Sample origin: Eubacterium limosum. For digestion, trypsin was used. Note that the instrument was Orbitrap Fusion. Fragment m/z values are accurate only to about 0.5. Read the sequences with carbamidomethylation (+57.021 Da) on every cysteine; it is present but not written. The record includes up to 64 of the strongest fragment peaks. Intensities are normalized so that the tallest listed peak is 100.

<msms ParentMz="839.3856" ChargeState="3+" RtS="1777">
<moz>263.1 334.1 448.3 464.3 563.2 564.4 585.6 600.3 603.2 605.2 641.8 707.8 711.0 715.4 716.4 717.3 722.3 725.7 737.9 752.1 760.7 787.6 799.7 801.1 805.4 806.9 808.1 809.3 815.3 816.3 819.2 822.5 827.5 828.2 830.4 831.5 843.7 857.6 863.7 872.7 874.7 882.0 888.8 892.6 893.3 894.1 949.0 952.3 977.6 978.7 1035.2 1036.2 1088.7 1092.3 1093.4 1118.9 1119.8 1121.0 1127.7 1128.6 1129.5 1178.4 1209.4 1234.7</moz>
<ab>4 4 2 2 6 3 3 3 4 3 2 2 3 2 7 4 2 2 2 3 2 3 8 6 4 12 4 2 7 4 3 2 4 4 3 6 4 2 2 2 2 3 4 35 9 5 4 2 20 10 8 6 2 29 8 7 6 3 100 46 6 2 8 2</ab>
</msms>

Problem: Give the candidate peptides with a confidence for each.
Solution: VYANDGIVSAEDIKDDGFTDSER
Certainty: almost certain

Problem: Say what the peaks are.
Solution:
mz,ion
263.1,b2+
334.1,b3+
448.3,b4+
563.2,b5+
603.2,b6-NH3+
641.8,y11++
716.4,b7-NH3+
717.3,b7-NH3+ M+1
799.7,y14++
882.0,b17++
892.6,y16++
949.0,y17++
977.6,y18++
1035.2,y19++
1092.3,y20++
1127.7,y21++
1209.4,y22++
1234.7,b12+

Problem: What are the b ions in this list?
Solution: b2, b3, b4, b5, b12 and b17.